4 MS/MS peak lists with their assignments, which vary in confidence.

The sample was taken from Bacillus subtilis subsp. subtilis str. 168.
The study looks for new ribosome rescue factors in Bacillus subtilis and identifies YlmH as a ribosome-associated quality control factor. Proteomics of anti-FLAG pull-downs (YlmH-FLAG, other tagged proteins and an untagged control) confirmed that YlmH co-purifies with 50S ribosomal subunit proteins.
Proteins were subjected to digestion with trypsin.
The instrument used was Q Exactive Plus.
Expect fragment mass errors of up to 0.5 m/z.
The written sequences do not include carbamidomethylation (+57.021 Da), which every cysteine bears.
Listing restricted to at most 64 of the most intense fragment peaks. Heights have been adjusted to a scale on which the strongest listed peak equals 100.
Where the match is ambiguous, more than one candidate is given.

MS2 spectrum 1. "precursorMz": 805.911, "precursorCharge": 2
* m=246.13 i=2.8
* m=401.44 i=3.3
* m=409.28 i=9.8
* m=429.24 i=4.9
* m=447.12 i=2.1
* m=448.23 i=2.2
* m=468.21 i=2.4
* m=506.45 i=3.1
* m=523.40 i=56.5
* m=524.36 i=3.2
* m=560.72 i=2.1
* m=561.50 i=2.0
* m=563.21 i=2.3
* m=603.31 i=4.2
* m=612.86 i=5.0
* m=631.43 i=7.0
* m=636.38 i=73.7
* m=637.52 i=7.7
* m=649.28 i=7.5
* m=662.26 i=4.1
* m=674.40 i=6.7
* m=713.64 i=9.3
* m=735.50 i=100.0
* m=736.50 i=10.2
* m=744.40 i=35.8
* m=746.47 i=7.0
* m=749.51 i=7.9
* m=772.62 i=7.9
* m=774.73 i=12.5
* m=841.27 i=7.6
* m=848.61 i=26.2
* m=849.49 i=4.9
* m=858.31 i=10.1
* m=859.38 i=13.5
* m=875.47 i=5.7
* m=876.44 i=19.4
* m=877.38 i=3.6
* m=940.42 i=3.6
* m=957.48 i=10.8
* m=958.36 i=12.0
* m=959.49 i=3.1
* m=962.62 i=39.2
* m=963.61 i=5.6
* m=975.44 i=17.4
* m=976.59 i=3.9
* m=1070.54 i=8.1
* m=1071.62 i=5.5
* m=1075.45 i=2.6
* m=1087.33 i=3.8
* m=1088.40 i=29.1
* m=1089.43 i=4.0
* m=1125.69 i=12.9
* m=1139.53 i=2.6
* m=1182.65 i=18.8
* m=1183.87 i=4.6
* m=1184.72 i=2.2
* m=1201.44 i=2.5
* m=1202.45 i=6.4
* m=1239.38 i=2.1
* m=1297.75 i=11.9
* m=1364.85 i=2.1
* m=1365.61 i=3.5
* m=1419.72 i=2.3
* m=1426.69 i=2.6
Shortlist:
1. LAEN[Deamidated]GYNIVINYAR (confidence 0.99)
Theoretical neutral mass: 1609.8100 Da; Share of listed intensity explained: 70%
Peak identities:
* m=246.13 i=2.8 = y2
* m=401.44 i=3.3 = none
* m=409.28 i=9.8 = y3
* m=429.24 i=4.9 = b4
* m=447.12 i=2.1 = none
* m=448.23 i=2.2 = none
* m=468.21 i=2.4 = b5-H2O
* m=506.45 i=3.1 = none
* m=523.40 i=56.5 = y4
* m=524.36 i=3.2 = y4 isotope
* m=560.72 i=2.1 = none
* m=561.50 i=2.0 = none
* m=563.21 i=2.3 = none
* m=603.31 i=4.2 = none
* m=612.86 i=5.0 = none
* m=631.43 i=7.0 = b6-H2O
* m=636.38 i=73.7 = y5
* m=637.52 i=7.7 = y5 isotope
* m=649.28 i=7.5 = b6
* m=662.26 i=4.1 = none
* m=674.40 i=6.7 = none
* m=713.64 i=9.3 = none
* m=735.50 i=100.0 = y6
* m=736.50 i=10.2 = y6 isotope
* m=744.40 i=35.8 = none
* m=746.47 i=7.0 = b7-NH3
* m=749.51 i=7.9 = y13^2
* m=772.62 i=7.9 = none
* m=774.73 i=12.5 = none
* m=841.27 i=7.6 = none
* m=848.61 i=26.2 = y7
* m=849.49 i=4.9 = y7 isotope
* m=858.31 i=10.1 = none
* m=859.38 i=13.5 = b8-NH3
* m=875.47 i=5.7 = none
* m=876.44 i=19.4 = b8
* m=877.38 i=3.6 = b8 isotope
* m=940.42 i=3.6 = none
* m=957.48 i=10.8 = b9-H2O
* m=958.36 i=12.0 = none
* m=959.49 i=3.1 = none
* m=962.62 i=39.2 = y8
* m=963.61 i=5.6 = y8 isotope
* m=975.44 i=17.4 = b9
* m=976.59 i=3.9 = b9 isotope
* m=1070.54 i=8.1 = b10-H2O
* m=1071.62 i=5.5 = none
* m=1075.45 i=2.6 = none
* m=1087.33 i=3.8 = none
* m=1088.40 i=29.1 = none
* m=1089.43 i=4.0 = none
* m=1125.69 i=12.9 = y9
* m=1139.53 i=2.6 = none
* m=1182.65 i=18.8 = y10
* m=1183.87 i=4.6 = none
* m=1184.72 i=2.2 = none
* m=1201.44 i=2.5 = none
* m=1202.45 i=6.4 = none
* m=1239.38 i=2.1 = none
* m=1297.75 i=11.9 = y11
* m=1364.85 i=2.1 = none
* m=1365.61 i=3.5 = b12
* m=1419.72 i=2.3 = b13-NH3
* m=1426.69 i=2.6 = y12

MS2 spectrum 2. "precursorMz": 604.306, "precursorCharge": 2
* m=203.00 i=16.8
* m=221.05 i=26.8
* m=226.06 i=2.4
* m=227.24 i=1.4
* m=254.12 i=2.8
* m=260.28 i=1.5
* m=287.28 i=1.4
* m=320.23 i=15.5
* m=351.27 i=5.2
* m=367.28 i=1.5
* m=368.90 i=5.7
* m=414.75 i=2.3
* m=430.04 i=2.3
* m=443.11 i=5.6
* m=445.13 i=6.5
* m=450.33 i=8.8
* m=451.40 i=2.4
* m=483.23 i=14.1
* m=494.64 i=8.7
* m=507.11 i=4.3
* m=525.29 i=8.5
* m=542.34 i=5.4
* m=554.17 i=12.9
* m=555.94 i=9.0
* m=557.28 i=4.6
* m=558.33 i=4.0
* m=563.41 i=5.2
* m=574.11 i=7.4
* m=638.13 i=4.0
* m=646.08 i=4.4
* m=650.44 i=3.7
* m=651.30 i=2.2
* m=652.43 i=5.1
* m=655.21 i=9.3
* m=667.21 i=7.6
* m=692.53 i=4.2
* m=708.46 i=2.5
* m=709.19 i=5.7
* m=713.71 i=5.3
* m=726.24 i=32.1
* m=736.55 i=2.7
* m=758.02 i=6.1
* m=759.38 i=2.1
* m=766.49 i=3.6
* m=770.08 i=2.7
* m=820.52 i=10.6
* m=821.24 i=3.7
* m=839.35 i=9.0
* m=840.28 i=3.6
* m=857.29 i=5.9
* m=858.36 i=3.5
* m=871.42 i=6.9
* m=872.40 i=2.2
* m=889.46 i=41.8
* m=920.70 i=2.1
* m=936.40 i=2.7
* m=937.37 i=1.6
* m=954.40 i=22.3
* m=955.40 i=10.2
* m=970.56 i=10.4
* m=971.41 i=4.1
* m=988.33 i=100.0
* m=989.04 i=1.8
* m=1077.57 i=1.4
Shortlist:
1. [Delta:H(2)C(2)]-NIDFEIVGM[Oxidation]K (confidence 0.35)
Peak identities:
* m=203.00 i=16.8 = none
* m=221.05 i=26.8 = none
* m=226.06 i=2.4 = a2
* m=227.24 i=1.4 = none
* m=254.12 i=2.8 = b2
* m=260.28 i=1.5 = none
* m=287.28 i=1.4 = none
* m=320.23 i=15.5 = none
* m=351.27 i=5.2 = none
* m=367.28 i=1.5 = none
* m=368.90 i=5.7 = none
* m=414.75 i=2.3 = none
* m=430.04 i=2.3 = none
* m=443.11 i=5.6 = none
* m=445.13 i=6.5 = none
* m=450.33 i=8.8 = y4
* m=451.40 i=2.4 = y4 isotope
* m=483.23 i=14.1 = none
* m=494.64 i=8.7 = none
* m=507.11 i=4.3 = none
* m=525.29 i=8.5 = y9-H2O^2
* m=542.34 i=5.4 = none
* m=554.17 i=12.9 = none
* m=555.94 i=9.0 = none
* m=557.28 i=4.6 = none
* m=558.33 i=4.0 = none
* m=563.41 i=5.2 = y5
* m=574.11 i=7.4 = none
* m=638.13 i=4.0 = none
* m=646.08 i=4.4 = none
* m=650.44 i=3.7 = none
* m=651.30 i=2.2 = none
* m=652.43 i=5.1 = none
* m=655.21 i=9.3 = none
* m=667.21 i=7.6 = none
* m=692.53 i=4.2 = none
* m=708.46 i=2.5 = none
* m=709.19 i=5.7 = none
* m=713.71 i=5.3 = none
* m=726.24 i=32.1 = none
* m=736.55 i=2.7 = none
* m=758.02 i=6.1 = none
* m=759.38 i=2.1 = none
* m=766.49 i=3.6 = none
* m=770.08 i=2.7 = none
* m=820.52 i=10.6 = none
* m=821.24 i=3.7 = none
* m=839.35 i=9.0 = y7
* m=840.28 i=3.6 = none
* m=857.29 i=5.9 = b7
* m=858.36 i=3.5 = b7 isotope
* m=871.42 i=6.9 = none
* m=872.40 i=2.2 = none
* m=889.46 i=41.8 = none
* m=920.70 i=2.1 = none
* m=936.40 i=2.7 = y8-H2O
* m=937.37 i=1.6 = none
* m=954.40 i=22.3 = y8
* m=955.40 i=10.2 = y8 isotope
* m=970.56 i=10.4 = none
* m=971.41 i=4.1 = none
* m=988.33 i=100.0 = none
* m=989.04 i=1.8 = none
* m=1077.57 i=1.4 = none

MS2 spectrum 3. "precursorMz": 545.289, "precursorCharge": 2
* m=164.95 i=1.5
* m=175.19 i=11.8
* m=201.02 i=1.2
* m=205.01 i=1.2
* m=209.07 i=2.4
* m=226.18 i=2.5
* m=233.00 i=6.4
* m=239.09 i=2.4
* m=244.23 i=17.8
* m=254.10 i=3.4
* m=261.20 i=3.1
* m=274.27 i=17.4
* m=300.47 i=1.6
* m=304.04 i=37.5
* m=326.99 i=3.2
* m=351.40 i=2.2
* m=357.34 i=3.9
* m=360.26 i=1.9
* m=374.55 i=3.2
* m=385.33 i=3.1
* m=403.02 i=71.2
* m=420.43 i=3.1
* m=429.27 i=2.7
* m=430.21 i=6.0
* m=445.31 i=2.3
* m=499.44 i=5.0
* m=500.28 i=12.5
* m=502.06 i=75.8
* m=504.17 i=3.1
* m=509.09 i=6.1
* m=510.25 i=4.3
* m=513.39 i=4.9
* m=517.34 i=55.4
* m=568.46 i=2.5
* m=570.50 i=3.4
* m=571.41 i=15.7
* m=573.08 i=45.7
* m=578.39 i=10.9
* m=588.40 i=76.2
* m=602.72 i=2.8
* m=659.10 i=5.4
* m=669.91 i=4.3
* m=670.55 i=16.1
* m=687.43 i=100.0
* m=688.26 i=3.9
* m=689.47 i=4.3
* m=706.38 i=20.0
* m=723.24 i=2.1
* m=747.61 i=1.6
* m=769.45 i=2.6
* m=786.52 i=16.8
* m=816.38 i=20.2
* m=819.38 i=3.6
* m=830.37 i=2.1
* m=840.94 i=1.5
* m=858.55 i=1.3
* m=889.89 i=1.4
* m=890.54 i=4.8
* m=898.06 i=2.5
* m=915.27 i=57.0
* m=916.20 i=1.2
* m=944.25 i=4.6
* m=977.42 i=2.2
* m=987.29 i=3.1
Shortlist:
1. [Formyl]-GFAVVANEVR (confidence 0.90)
Theoretical neutral mass: 1088.5615 Da; Share of listed intensity explained: 79%
Peak identities:
* m=164.95 i=1.5 = none
* m=175.19 i=11.8 = y1
* m=201.02 i=1.2 = none
* m=205.01 i=1.2 = none
* m=209.07 i=2.4 = none
* m=226.18 i=2.5 = none
* m=233.00 i=6.4 = b2
* m=239.09 i=2.4 = none
* m=244.23 i=17.8 = none
* m=254.10 i=3.4 = none
* m=261.20 i=3.1 = none
* m=274.27 i=17.4 = y2
* m=300.47 i=1.6 = none
* m=304.04 i=37.5 = b3
* m=326.99 i=3.2 = none
* m=351.40 i=2.2 = none
* m=357.34 i=3.9 = none
* m=360.26 i=1.9 = none
* m=374.55 i=3.2 = none
* m=385.33 i=3.1 = none
* m=403.02 i=71.2 = b4 or y3
* m=420.43 i=3.1 = none
* m=429.27 i=2.7 = y8^2
* m=430.21 i=6.0 = none
* m=445.31 i=2.3 = none
* m=499.44 i=5.0 = none
* m=500.28 i=12.5 = y4-NH3
* m=502.06 i=75.8 = b5
* m=504.17 i=3.1 = none
* m=509.09 i=6.1 = none
* m=510.25 i=4.3 = none
* m=513.39 i=4.9 = none
* m=517.34 i=55.4 = y4
* m=568.46 i=2.5 = none
* m=570.50 i=3.4 = none
* m=571.41 i=15.7 = y5-NH3
* m=573.08 i=45.7 = b6
* m=578.39 i=10.9 = none
* m=588.40 i=76.2 = y5
* m=602.72 i=2.8 = none
* m=659.10 i=5.4 = none
* m=669.91 i=4.3 = none
* m=670.55 i=16.1 = y6-NH3 or b7-NH3
* m=687.43 i=100.0 = y6
* m=688.26 i=3.9 = y6 isotope
* m=689.47 i=4.3 = none
* m=706.38 i=20.0 = none
* m=723.24 i=2.1 = none
* m=747.61 i=1.6 = none
* m=769.45 i=2.6 = y7-NH3
* m=786.52 i=16.8 = y7
* m=816.38 i=20.2 = b8
* m=819.38 i=3.6 = none
* m=830.37 i=2.1 = none
* m=840.94 i=1.5 = none
* m=858.55 i=1.3 = none
* m=889.89 i=1.4 = none
* m=890.54 i=4.8 = none
* m=898.06 i=2.5 = none
* m=915.27 i=57.0 = b9
* m=916.20 i=1.2 = b9 isotope
* m=944.25 i=4.6 = none
* m=977.42 i=2.2 = none
* m=987.29 i=3.1 = none

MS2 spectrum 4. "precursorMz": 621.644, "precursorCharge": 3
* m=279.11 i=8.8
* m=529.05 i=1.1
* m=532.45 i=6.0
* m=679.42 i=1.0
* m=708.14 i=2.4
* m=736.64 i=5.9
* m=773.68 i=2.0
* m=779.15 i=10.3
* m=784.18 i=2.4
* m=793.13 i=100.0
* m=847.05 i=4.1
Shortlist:
1. GLFITHGHEDHIGGIPY (confidence 0.90)
Theoretical neutral mass: 1861.9111 Da; Share of listed intensity explained: 88%
Peak identities:
* m=279.11 i=8.8 = y2
* m=529.05 i=1.1 = none
* m=532.45 i=6.0 = b5
* m=679.42 i=1.0 = none
* m=708.14 i=2.4 = none
* m=736.64 i=5.9 = b14^2
* m=773.68 i=2.0 = none
* m=779.15 i=10.3 = none
* m=784.18 i=2.4 = b15-H2O^2
* m=793.13 i=100.0 = b15^2
* m=847.05 i=4.1 = y15^2